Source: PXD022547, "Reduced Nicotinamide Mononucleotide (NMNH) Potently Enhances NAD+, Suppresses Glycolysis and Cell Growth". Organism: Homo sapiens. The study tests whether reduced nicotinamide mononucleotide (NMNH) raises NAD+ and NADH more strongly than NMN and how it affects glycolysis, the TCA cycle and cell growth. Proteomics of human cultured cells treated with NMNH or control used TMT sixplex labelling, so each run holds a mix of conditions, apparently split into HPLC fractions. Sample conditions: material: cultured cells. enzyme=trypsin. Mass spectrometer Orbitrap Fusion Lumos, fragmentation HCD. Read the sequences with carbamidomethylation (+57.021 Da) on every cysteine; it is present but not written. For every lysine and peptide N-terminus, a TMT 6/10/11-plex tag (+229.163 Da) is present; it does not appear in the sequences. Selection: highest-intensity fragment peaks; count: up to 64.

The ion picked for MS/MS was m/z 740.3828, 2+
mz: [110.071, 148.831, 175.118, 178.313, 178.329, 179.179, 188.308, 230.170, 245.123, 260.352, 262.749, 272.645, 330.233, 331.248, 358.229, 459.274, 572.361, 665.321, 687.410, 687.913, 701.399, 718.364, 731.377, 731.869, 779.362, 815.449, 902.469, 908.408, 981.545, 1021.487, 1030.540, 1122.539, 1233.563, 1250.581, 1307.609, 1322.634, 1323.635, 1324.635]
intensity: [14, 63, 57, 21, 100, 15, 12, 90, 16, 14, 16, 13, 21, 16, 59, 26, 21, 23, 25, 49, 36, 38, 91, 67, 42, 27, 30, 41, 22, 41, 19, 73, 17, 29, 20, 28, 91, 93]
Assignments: 175.118 (y1 +R); 665.321 (y6); 779.362 (y7 +N); 908.408 (y8 +E); 1021.487 (y9 +L); 1122.539 (y10 +T); 358.229 (b1 +Q); 459.274 (b2 +T); 572.361 (b3 +L); 701.399 (b4 +E); 815.449 (b5 +N); 902.469 (b6 +S); 1030.540 (b7 +Q); 245.123 (y2-NH3); 330.233 (a1); 731.377 (precursor-H2O²⁺); 731.869 (precursor-NH3²⁺); 230.170 (tag ion)
Putative IDs:
1. QTLENSQTSSR | 99%
Mods: only the fixed ones; Calculated mass: 1478.7528 Da; Precursor error: -1.2 ppm; Matched intensity: 53%; Backbone bonds with an ion: 8 of 10; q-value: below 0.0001; Taxon: Homo sapiens; Observed mass: 1478.751 Da